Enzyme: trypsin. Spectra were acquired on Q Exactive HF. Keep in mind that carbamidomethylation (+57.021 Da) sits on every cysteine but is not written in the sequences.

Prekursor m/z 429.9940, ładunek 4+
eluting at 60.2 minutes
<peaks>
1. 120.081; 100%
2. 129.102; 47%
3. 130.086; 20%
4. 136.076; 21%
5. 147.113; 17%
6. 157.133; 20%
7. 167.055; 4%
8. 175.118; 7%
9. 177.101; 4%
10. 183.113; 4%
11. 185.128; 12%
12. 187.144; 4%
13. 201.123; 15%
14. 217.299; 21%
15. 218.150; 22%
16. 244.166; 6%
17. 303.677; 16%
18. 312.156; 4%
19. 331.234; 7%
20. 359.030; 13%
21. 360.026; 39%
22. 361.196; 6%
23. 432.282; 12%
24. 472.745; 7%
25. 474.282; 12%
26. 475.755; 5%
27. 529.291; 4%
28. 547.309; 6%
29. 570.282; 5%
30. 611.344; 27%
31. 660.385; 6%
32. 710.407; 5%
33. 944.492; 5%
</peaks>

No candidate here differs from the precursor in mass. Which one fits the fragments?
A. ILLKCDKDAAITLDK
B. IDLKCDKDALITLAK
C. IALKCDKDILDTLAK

C, namely IALKCDKDILDTLAK. b and y ions matched to peaks: 3 for A, 4 for B and 10 for C.

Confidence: 99%
Annotation: 129.102 [y1-H2O], 130.086 [y1-NH3], 147.113 [y1], 157.133 [a2], 185.128 [b2], 201.123 [y2-NH3], 218.150 [y2], 331.234 [y3], 432.282 [y4], 472.745 [b8++], 529.291 [b9++], 547.309 [y5], 660.385 [y6], 944.492 [b8]